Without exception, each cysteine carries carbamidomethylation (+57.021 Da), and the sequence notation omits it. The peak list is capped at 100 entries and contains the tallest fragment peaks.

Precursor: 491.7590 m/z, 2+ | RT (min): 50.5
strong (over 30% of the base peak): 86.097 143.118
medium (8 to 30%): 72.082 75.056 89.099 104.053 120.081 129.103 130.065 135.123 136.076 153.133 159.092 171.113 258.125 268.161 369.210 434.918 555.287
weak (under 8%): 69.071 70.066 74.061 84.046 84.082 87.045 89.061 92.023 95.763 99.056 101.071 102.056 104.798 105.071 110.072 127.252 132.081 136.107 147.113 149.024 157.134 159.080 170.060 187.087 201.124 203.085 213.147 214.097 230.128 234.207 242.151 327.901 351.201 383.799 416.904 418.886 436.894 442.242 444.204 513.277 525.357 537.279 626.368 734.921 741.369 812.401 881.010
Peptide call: GIAWWTDK(+6.02)
Estimated probability: 99%
Also possible: none in contention
Elemental formula: C41[13C]6H65N11O12
Precursor error: +1.9 ppm
Matched intensity: 63%
Bond coverage: 6 of 7
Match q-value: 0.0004
Protein's organism: Mus musculus
Measured neutral mass: 981.503 Da
Fragment assignments: a2 (143.12) | imm. L/I (86.10) | b2 (171.11) | imm. W (159.09) | y3 (369.21) | y4 (555.29) | y1 (153.13) | int AW (258.13) | y2 (268.16) | y1-H2O (135.12) | y1-NH3 (136.11) | y6 (812.40) | int AW-CO (230.13) | y5 (741.37) | y4-H2O (537.28) | b3 (242.15) | y3-H2O (351.20) | int AWW (444.20) | imm. T (74.06)

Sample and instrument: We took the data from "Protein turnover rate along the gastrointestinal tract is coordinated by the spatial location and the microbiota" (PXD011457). Species: Mus musculus. The proteins had been digested by trypsin. The fragmentation method was HCD.